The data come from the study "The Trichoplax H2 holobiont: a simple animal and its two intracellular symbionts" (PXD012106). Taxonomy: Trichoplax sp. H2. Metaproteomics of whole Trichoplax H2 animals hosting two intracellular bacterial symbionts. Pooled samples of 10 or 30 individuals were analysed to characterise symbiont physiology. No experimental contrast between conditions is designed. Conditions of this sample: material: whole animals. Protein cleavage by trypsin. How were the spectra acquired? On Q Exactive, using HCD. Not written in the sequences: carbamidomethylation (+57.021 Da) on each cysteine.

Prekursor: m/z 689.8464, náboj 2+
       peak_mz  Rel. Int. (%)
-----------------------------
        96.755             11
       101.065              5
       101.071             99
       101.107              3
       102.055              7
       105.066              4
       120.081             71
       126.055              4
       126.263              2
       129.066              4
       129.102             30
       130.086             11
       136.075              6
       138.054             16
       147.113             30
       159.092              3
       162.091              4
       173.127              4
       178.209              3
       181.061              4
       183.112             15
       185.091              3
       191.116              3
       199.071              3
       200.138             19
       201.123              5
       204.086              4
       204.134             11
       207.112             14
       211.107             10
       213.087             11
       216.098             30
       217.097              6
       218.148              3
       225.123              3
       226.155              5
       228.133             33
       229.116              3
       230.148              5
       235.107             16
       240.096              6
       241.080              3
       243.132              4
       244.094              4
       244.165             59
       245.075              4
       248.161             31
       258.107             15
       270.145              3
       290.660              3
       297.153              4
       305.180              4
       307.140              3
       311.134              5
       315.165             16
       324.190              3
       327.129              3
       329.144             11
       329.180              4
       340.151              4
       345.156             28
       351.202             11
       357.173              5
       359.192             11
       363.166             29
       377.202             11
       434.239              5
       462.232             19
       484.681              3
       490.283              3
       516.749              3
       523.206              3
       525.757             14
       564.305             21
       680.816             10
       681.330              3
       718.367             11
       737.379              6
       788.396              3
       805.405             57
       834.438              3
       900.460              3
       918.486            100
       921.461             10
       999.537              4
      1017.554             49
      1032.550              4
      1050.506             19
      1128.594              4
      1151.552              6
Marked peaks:
imm(Q): 101.071
y2+: 244.165
b2+: 228.133
y1-H2O+: 129.102
y1+: 147.113
y9+: 1050.506
a2+: 200.138
y9++: 525.757
y1-NH3+: 130.086
b2-NH3+: 211.107
y8+: 921.461
imm(E): 102.055
y10+: 1151.552
imm(Y): 136.075
y2-H2O+: 226.155
b3+: 329.180
y7+: 834.438
y9-H2O++: 516.749
p-NH3++: 681.330
imm(K): 101.107
Best candidate: INTESYQDAIPK (0.99)
PTMs: none
Formula: C60H95N15O22
Monoisotopic mass: 1377.6776 Da
Matched intensity: 32%
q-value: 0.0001
Measured neutral mass: 1377.678 Da
Order taken from the database: I1-N2, Y6-I10
Further peaks fit a co-eluting peptide: FSQVLSNNLETK (2+, m/z 690.36): b2+ 235.107, y2+ 248.161, b3+ 363.166, y3+ 377.202, b4+ 462.232, y4+ 490.283, y6+ 718.367, y7+ 805.405, y8+ 918.486, y9+ 1017.554